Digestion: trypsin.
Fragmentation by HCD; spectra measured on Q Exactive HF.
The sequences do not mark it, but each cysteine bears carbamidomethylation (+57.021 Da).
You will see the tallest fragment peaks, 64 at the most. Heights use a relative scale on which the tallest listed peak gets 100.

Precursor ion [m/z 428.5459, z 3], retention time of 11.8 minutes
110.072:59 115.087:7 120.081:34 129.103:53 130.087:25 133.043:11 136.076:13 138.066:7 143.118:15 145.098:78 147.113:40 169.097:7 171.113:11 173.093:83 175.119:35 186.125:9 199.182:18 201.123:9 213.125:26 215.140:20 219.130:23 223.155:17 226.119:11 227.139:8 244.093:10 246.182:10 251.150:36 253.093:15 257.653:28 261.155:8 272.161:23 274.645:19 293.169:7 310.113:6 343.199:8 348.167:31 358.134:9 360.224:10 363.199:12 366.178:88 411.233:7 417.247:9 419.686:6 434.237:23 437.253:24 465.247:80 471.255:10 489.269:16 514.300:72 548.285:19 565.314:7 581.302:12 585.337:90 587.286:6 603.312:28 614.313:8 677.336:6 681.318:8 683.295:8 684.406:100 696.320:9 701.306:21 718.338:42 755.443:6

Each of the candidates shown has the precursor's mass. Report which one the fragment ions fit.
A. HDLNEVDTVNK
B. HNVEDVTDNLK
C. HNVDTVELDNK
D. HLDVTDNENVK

(D)
Matches (b and y ions) = 5 for A, 2 for B, 3 for C and 10 for D.

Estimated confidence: 99%
Fragment matches:
y1 +K: 147.113
y2 +V: 246.182
y3 +N: 360.224
y4 +E: 489.269
y5 +N: 603.312
y6 +D: 718.338
b2 +HL: 251.150
b3 +D: 366.178
b4 +V: 465.247
b6 +TD: 681.318
y1-H2O: 129.103
y1-NH3: 130.087
y3-NH3: 343.199
y4-H2O: 471.255
y6-NH3: 701.306
b3-H2O: 348.167
b5-H2O: 548.285
b5-H2O++: 274.645
a2: 223.155
a4: 437.253
int(NEN): 358.134
immonium H: 110.072